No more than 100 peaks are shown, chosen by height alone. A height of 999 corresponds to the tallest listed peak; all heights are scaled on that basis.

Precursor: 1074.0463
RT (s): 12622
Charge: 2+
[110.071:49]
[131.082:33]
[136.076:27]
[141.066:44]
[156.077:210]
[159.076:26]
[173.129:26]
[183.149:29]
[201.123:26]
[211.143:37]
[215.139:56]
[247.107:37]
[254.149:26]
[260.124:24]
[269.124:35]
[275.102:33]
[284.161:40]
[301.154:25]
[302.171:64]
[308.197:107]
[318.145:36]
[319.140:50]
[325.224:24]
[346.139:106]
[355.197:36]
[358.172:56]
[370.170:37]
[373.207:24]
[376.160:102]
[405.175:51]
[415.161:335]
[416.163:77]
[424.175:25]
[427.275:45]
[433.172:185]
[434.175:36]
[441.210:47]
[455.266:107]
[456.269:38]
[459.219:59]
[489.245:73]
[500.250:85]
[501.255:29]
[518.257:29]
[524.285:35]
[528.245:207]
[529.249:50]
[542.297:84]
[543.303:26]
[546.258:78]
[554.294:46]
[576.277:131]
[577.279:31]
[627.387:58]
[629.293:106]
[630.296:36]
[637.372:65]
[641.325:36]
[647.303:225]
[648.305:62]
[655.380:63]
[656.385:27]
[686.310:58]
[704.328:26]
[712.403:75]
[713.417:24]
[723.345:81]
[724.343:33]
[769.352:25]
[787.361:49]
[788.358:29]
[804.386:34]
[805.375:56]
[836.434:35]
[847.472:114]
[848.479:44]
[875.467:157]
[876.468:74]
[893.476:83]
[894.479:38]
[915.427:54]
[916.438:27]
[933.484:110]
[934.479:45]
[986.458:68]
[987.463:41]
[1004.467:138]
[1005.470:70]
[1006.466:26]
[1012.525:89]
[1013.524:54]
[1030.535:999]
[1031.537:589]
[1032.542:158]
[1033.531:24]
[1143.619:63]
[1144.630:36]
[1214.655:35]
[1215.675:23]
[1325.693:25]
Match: (pyro)-QYASLTGTQALPPLFSLGYH (0.99)
Mods: cyclisation to pyroglutamate on the N-terminus; Formula: C101H147N23O29; Theoretical neutral mass: 2146.0735 Da; Precursor mass error: +2.1 ppm; Share of listed intensity explained: 81%; Measured neutral mass: 2146.078 Da; Stretches of unproven order: Q1-Y2
Interpreted peaks:
110.071  imm. H
131.082  int AS-CO
136.076  imm. Y
141.066  int AS-H2O
156.077  y1
159.076  int AS
173.129  int SL-CO
183.149  int LP-CO
201.123  int SL
211.143  int LP
215.139  int LT
247.107  a2
260.124  int TGT
275.102  b2
284.161  int SLT-H2O
302.171  int SLT
308.197  int LPP
318.145  a3
319.140  y2
346.139  b3
358.172  int GTQA
373.207  int ASLT
376.160  y3
405.175  a4
415.161  b4-H2O
416.163  b4-H2O M+1
433.172  b4
434.175  b4 M+1
455.266  int PPLF
456.269  int PPLF M+1
489.245  y4
518.257  a5
528.245  b5-H2O
529.249  b5-H2O M+1
542.297  int PPLFS
543.303  int PPLFS M+1
546.258  b5
576.277  y5
577.279  y5 M+1
629.293  b6-H2O
630.296  b6-H2O M+1
647.303  b6
648.305  b6 M+1
655.380  int PPLFSL
656.385  int PPLFSL M+1
686.310  b7-H2O
704.328  b7
723.345  y6
724.343  y6 M+1
787.361  b8-H2O
788.358  b8-H2O M+1
805.375  b8
836.434  y7
915.427  b9-H2O
916.438  b9-H2O M+1
933.484  y8
934.479  y8 M+1
986.458  b10-H2O
987.463  b10-H2O M+1
1004.467  b10
1005.470  b10 M+1
1006.466  b10 M+2
1012.525  y9-H2O
1013.524  y9-H2O M+1
1030.535  y9
1031.537  y9 M+1
1032.542  y9 M+2
1143.619  y10
1144.630  y10 M+1
1214.655  y11
1325.693  y12-NH3

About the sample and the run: The sample derives from Homo sapiens. Fragmentation type: HCD.